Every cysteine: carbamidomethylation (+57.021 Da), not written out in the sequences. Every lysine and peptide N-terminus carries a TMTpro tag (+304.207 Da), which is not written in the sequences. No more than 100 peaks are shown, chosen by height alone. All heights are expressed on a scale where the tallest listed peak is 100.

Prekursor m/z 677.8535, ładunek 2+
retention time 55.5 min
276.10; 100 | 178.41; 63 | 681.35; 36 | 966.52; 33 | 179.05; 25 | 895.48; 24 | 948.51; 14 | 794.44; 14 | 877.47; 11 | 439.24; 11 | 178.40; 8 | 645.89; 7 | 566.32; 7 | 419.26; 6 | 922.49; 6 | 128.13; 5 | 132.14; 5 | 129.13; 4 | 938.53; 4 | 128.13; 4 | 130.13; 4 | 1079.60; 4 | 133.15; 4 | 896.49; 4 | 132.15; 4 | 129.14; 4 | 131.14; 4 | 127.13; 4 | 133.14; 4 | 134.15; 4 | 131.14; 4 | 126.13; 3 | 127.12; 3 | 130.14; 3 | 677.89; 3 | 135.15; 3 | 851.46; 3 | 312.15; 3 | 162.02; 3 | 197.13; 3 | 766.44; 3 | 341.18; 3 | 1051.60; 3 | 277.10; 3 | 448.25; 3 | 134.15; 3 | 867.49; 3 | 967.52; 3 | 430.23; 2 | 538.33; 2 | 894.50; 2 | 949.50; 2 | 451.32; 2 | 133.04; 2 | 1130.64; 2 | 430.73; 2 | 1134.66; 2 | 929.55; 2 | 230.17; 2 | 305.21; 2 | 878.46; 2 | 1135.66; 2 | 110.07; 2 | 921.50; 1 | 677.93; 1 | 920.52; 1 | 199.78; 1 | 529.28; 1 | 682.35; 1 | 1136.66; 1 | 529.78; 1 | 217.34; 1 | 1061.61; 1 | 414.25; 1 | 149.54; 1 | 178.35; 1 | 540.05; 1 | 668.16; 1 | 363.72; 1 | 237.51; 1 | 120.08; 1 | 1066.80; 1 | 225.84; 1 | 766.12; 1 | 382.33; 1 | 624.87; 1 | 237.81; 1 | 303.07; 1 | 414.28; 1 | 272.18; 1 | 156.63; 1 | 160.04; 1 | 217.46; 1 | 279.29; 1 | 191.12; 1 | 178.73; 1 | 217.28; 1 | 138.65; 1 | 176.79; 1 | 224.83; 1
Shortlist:
- NFDLTAIPC | very strong, 99%
Chemical formula: C54[13C]7H96N12[15N]2O18S | Calculated mass: 1353.6923 Da | Error: +0.1 ppm | Backbone bonds with an ion: 8 of 8 | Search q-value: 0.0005 | Taxon: Homo sapiens | Peptide ends: one end was not made by the enzyme | Order taken from the database: none
Fragment ions: y1 at 179.05 | y2 at 276.10 | b1 at 419.26 | b2 at 566.32 | b3 at 681.35 | b4 at 794.44 | b5 at 895.48 | b6 at 966.52 | b7 at 1079.60 | b5-H2O at 877.47 | b5-NH3 at 878.46 | b6-H2O at 948.51 | b6-NH3 at 949.50 | a2 at 538.33 | a4 at 766.44 | a5 at 867.49 | a6 at 938.53 | a7 at 1051.60 | Imm-F at 120.08 | Imm-C(cam) at 133.04 | intact tag at 305.21 | tag reporter at 126.13 | tag reporter at 127.12 | tag reporter at 127.13 | tag reporter at 128.13 | tag reporter at 128.13 | tag reporter at 129.13 | tag reporter at 129.14 | tag reporter at 130.13 | tag reporter at 130.14 | tag reporter at 131.14 | tag reporter at 131.14 | tag reporter at 132.14 | tag reporter at 132.15 | tag reporter at 133.14 | tag reporter at 133.15 | tag reporter at 134.15 | tag reporter at 134.15 | tag reporter at 135.15 | y2 13C at 277.10 | b3 13C at 682.35 | b5 13C at 896.49 | b6 13C at 967.52

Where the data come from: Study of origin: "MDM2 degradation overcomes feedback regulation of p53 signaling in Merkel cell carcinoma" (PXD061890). Organism(s): Homo sapiens. Enzymatic digestion was performed using trypsin. The spectra come from Orbitrap Fusion Lumos, and fragmentation was by HCD.